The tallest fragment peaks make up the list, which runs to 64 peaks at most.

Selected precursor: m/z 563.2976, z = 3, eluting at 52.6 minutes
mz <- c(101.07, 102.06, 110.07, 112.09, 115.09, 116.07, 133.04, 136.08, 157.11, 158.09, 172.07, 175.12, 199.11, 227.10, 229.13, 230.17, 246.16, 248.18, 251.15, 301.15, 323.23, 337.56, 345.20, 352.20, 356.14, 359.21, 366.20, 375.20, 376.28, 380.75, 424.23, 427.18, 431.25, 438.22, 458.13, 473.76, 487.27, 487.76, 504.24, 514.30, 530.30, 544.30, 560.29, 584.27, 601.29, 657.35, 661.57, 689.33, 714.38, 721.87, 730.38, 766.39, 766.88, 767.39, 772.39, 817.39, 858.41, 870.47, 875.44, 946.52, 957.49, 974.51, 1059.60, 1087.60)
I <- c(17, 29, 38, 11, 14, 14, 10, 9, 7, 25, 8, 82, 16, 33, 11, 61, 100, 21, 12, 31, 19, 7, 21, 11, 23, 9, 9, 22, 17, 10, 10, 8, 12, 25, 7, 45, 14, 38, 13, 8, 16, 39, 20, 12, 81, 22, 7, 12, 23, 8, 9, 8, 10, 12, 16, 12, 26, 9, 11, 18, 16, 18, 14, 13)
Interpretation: (tmt)-DRTESGVLPEEAR
Probability correct: 0.99
Other candidates: none found
Intensity explained: 68%; Bonds covered: 11 of 12; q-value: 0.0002; Stretches of unproven order: T3-E4
Assigned peaks:
| m/z | ion |
|---|---|
| 246.16 | y(2) |
| 175.12 | y(1) |
| 601.29 | y(5) |
| 230.17 | intact tag |
| 544.30 | b(8)++ |
| 487.76 | b(7)++ |
| 227.10 | internal PE |
| 301.15 | y(5)++ |
| 102.06 | Imm-E |
| 858.41 | b(6)-NH3 |
| 438.22 | b(6)++ |
| 158.09 | y(1)-NH3 |
| 356.14 | internal PEE |
| 714.38 | y(6) |
| 375.20 | y(3) |
| 657.35 | b(10)++ |
| 345.20 | b(1) |
| 946.52 | a(7) |
| 974.51 | b(7) |
| 199.11 | internal PE-CO |
| 957.49 | y(9) |
| 1059.60 | a(8) |
| 1087.60 | b(8) |
| 504.24 | y(4) |
| 584.27 | y(5)-NH3 |
| 251.15 | b(2)++ |
| 112.09 | Imm-R-NH3 |
| 229.13 | y(2)-NH3 |
| 875.44 | b(6) |
| 366.20 | b(4)++ |
| 870.47 | y(8) |
| 427.18 | internal PEEA |
| 721.87 | b(11)++ |
| 157.11 | y(1)-H2O |

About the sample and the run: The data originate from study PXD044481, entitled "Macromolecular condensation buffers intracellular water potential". The material is from Mus musculus. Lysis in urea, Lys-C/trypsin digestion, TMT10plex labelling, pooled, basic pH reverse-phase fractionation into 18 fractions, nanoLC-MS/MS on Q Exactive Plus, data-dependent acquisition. Digestion of the proteins employed trypsin. For these spectra the fragmentation method was HCD.